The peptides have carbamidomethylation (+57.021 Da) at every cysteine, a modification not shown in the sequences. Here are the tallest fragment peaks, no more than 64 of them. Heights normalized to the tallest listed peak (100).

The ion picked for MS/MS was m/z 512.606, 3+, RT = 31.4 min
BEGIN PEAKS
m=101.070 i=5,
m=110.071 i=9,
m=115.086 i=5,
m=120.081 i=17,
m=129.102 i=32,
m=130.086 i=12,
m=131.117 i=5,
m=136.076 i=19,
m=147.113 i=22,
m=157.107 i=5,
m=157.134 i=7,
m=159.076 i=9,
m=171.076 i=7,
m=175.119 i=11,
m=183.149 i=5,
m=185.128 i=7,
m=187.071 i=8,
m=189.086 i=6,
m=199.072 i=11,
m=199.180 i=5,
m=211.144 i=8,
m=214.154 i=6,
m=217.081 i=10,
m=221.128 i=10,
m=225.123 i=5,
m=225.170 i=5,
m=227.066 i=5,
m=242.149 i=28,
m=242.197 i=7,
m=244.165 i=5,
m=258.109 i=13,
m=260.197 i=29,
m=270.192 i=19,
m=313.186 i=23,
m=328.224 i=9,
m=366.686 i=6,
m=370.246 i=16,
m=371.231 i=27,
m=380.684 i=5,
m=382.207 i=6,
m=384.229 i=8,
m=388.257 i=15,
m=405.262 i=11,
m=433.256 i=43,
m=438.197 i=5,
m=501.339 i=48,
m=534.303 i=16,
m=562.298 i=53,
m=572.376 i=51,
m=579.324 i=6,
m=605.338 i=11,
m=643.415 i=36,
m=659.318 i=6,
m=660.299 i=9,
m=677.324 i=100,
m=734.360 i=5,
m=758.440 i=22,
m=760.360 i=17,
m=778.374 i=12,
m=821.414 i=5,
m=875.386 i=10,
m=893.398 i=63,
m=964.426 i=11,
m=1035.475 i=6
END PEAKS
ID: RIYEDTDAALQLK
Posterior probability: 99%
PTMs: none
Molecular formula: C67H110N18O23
Explained intensity: 83%
Backbone bonds with an ion: 11 of 12
Order taken from the database: R1-I2
Assignments: 147.113 [y1 +K], 260.197 [y2 +L], 388.257 [y3 +Q], 501.339 [y4 +L], 572.376 [y5 +A], 643.415 [y6 +A], 758.440 [y7 +D], 270.192 [b2 +RI], 433.256 [b3 +Y], 562.298 [b4 +E], 677.324 [b5 +D], 778.374 [b6 +T], 893.398 [b7 +D], 1035.475 [b9 +AA], 129.102 [y1-H2O], 130.086 [y1-NH3], 370.246 [y3-H2O], 371.231 [y3-NH3], 659.318 [b5-H2O], 660.299 [b5-NH3], 760.360 [b6-H2O], 380.684 [b6-H2O++], 875.386 [b7-H2O], 438.197 [b7-H2O++], 242.197 [a2], 405.262 [a3], 534.303 [a4], 157.134 [int AL-CO], 159.076 [int DA-CO], 185.128 [int AL], 187.071 [int DA], 189.086 [int DT-CO], 199.072 [int DT-H2O], 214.154 [int LQ-CO], 217.081 [int DT], 242.149 [int LQ], 258.109 [int DAA], 313.186 [int ALQ], 101.070 [Imm-Q], 136.076 [Imm-Y]

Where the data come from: Sample details: run type: standard. Peptides were fragmented with HCD. The sample consists of synthetic peptides.